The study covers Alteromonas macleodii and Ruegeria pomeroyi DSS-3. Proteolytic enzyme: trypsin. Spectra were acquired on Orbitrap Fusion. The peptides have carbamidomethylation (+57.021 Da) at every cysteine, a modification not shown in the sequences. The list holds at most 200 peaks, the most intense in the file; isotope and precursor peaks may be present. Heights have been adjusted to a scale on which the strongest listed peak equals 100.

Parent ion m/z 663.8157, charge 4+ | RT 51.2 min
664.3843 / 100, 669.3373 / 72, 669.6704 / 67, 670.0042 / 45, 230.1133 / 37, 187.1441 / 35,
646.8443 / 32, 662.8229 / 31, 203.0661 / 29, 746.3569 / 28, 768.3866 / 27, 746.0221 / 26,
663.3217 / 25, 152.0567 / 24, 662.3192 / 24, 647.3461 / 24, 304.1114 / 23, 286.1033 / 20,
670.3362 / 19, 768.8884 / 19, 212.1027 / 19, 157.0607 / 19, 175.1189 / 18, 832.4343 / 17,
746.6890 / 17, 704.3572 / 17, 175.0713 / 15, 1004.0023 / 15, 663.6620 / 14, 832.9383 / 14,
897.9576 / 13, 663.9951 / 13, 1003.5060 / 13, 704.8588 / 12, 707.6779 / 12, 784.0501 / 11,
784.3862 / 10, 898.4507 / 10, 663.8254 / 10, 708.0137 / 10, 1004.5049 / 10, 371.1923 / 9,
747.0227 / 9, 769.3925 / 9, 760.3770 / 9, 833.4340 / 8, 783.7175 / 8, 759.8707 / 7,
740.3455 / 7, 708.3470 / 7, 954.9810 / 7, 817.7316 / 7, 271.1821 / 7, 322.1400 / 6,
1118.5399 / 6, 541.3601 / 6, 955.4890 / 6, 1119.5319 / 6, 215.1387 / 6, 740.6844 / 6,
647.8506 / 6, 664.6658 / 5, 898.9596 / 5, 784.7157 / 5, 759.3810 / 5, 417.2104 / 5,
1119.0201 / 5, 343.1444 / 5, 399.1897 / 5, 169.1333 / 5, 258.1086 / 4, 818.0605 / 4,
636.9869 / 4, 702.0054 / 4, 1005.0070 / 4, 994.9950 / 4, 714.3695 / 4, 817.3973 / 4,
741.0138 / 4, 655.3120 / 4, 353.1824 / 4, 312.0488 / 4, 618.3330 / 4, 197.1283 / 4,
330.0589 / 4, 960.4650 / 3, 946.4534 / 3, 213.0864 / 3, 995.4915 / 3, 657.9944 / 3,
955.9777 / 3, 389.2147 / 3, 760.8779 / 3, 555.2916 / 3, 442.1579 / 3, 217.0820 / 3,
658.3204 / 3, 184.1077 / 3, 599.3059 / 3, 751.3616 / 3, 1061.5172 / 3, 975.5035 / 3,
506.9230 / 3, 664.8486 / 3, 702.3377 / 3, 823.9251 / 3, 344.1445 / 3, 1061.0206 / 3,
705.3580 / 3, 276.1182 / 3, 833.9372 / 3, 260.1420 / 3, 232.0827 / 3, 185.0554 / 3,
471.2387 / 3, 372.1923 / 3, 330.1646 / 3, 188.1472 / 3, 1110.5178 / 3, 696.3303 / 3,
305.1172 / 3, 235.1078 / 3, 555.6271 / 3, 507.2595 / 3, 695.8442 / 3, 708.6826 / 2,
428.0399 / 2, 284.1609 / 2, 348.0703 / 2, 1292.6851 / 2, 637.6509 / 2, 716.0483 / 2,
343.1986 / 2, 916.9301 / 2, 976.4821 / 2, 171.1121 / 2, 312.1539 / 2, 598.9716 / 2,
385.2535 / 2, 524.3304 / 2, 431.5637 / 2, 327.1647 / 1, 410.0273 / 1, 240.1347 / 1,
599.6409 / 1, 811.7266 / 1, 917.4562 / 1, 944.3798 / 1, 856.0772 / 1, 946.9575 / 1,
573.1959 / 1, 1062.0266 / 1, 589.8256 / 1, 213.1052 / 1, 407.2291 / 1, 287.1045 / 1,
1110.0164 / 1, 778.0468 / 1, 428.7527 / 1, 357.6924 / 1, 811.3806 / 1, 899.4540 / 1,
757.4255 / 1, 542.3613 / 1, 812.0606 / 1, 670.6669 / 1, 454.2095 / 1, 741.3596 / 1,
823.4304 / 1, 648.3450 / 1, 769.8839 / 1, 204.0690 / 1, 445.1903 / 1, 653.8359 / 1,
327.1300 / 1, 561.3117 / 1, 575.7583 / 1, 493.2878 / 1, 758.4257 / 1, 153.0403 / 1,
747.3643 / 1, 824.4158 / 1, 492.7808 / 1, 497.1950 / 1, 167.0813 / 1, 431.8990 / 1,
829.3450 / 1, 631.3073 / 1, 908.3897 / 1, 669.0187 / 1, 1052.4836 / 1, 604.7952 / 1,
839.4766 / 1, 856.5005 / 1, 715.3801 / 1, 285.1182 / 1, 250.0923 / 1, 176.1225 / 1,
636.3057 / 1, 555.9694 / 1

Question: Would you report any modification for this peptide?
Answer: No modification to report.

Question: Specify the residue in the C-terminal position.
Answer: Arginine [R].

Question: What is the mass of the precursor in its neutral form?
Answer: In daltons, 2651.234, from (m/z − 1.00728) × 4.

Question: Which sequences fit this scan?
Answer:
#1 SDTIDDPNMKQDGGGHQVSEPLRR (0.99)

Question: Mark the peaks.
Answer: y1 at 175.1189, y4 at 541.3601, y4++ at 271.1821, y6 at 757.4255, y7 at 856.5005, y7++ at 428.7527, y8++ at 492.7808, y9++ at 561.3117, y10++ at 589.8256, y11++ at 618.3330, y12 at 1292.6851, y12++ at 646.8443, y12+++ at 431.5637, y13++ at 704.3572, y14++ at 768.3866, y15++ at 832.4343, y15+++ at 555.2916, y16++ at 897.9576, y16+++ at 598.9716, y17++ at 954.9810, y17+++ at 636.9869, y18++ at 1003.5060, y18+++ at 669.3373, y19++ at 1061.0206, y19+++ at 707.6779, y20+++ at 746.0221, y21+++ at 783.7175, y22+++ at 817.3973, b2 at 203.0661, b3 at 304.1114, y4-NH3 at 524.3304, y7-NH3 at 839.4766, y13-NH3++ at 695.8442, y14-H2O++ at 759.3810, y14-NH3++ at 759.8707, y15-H2O++ at 823.4304, y15-NH3++ at 823.9251, y18-NH3++ at 994.9950, y20-NH3++ at 1110.0164, b2-H2O at 185.0554, b3-H2O at 286.1033, b4-H2O at 399.1897, a2 at 175.0713, a3 at 276.1182, int. PN-CO at 184.1077, int. TI-CO at 187.1441, int. TI-H2O at 197.1283, int. PN at 212.1027, int. DP at 213.0864, int. TI at 215.1387, int. DT at 217.0820, int. MK at 260.1420, int. DTI-H2O at 312.1539, int. DPN at 327.1300, int. DTI at 330.1646, int. PNM at 343.1444, int. IDD at 344.1445, int. DDPN at 442.1579, int. DTID at 445.1903, int. PNMK at 471.2387, y1 isotope at 176.1225, int. TI-CO isotope at 188.1472, b2 isotope at 204.0690, int. PN isotope at 213.1052, b3-H2O isotope at 287.1045, b3 isotope at 305.1172, y12+++ isotope at 431.8990, y4 isotope at 542.3613, y15+++ isotope at 555.6271, y16+++ isotope at 599.3059, y16+++ 2nd isotope at 599.6409, y12++ isotope at 647.3461, y12++ 2nd isotope at 647.8506, y18+++ isotope at 669.6704, y18+++ 2nd isotope at 670.0042, y18+++ 3rd isotope at 670.3362, y13++ isotope at 704.8588, y13++ 2nd isotope at 705.3580, y19+++ isotope at 708.0137, y19+++ 2nd isotope at 708.3470, y19+++ 3rd isotope at 708.6826, y20+++ isotope at 746.3569, y20+++ 2nd isotope at 746.6890, y20+++ 3rd isotope at 747.0227, y6 isotope at 758.4257, y14-NH3++ isotope at 760.3770, y14-NH3++ 2nd isotope at 760.8779, y14++ isotope at 768.8884, y14++ 2nd isotope at 769.3925, y21+++ isotope at 784.0501, y21+++ 2nd isotope at 784.3862, y21+++ 3rd isotope at 784.7157, y22+++ isotope at 817.7316, y22+++ 2nd isotope at 818.0605, y15++ isotope at 832.9383, y15++ 2nd isotope at 833.4340, y15++ 3rd isotope at 833.9372, y17++ isotope at 955.4890, y18-NH3++ isotope at 995.4915, y18++ isotope at 1004.0023, y18++ 2nd isotope at 1004.5049, y18++ 3rd isotope at 1005.0070, y19++ isotope at 1061.5172, y19++ 2nd isotope at 1062.0266, y20-NH3++ isotope at 1110.5178

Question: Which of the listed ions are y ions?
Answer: y1, y4, y6, y7, y8, y9, y10, y11, y12, y13, y14, y15, y16, y17, y18, y19, y20, y21 and y22.